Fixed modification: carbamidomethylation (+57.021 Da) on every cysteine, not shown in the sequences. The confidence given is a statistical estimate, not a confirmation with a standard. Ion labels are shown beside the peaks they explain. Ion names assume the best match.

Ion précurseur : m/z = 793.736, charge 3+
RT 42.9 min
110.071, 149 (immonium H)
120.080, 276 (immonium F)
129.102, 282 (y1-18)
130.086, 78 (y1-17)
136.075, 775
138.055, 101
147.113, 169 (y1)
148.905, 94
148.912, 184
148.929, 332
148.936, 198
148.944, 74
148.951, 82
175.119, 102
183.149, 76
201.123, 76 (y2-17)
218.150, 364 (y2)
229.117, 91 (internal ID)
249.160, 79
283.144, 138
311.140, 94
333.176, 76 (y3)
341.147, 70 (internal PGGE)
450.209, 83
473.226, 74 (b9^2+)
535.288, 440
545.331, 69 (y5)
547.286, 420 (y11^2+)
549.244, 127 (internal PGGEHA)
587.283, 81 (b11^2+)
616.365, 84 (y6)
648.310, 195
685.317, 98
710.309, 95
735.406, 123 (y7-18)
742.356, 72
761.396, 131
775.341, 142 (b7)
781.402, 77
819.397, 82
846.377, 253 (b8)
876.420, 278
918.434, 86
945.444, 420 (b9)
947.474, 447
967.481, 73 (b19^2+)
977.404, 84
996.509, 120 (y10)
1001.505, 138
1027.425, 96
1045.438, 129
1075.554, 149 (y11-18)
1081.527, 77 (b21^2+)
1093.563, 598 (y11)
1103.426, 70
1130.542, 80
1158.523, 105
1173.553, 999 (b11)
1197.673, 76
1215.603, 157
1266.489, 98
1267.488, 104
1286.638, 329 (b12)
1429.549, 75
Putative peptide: GN[+0.9840]SFRPDAVIDLPGGEHAVIDAK - highly likely, 95%
Molecular formula: C104H163N29O35; Bond coverage: 12 of 22

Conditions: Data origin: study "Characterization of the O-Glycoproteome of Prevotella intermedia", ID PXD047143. Origin (species): Prevotella intermedia ATCC 25611 = DSM 20706. Conditions of this sample: strain: ATCC 25611. Digestion of the proteins employed trypsin. Acquired on Orbitrap Fusion Lumos.